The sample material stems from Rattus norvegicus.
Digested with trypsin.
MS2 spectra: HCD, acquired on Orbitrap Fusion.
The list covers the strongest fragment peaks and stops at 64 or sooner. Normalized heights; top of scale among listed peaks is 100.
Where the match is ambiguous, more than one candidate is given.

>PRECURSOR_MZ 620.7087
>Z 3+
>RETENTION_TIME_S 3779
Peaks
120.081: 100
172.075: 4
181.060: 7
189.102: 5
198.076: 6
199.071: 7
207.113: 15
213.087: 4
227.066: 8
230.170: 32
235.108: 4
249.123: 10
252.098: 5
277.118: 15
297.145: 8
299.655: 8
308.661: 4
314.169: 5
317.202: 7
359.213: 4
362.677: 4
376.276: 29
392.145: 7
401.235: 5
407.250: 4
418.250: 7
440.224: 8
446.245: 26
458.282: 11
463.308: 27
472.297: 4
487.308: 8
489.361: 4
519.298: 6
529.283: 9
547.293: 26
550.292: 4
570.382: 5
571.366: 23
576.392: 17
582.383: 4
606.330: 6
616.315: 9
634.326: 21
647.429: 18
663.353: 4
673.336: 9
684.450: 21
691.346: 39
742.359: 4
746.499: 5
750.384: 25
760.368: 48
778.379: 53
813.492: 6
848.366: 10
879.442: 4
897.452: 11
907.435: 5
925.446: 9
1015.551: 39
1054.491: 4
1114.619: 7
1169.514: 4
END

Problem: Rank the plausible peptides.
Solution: (+229.16)-LDLIESDVVALSK(+229.16)
Estimated probability: 99%

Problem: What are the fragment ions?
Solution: 230.170 = intact tag, 314.169 = internal DVV, 376.276 = y1, 458.282 = b2, 463.308 = y2, 571.366 = b3, 576.392 = y3, 647.429 = y4, 684.450 = b4, 746.499 = y5, 813.492 = b5, 1015.551 = b7, 1114.619 = b8

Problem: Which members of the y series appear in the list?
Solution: y1, y2, y3, y4 and y5.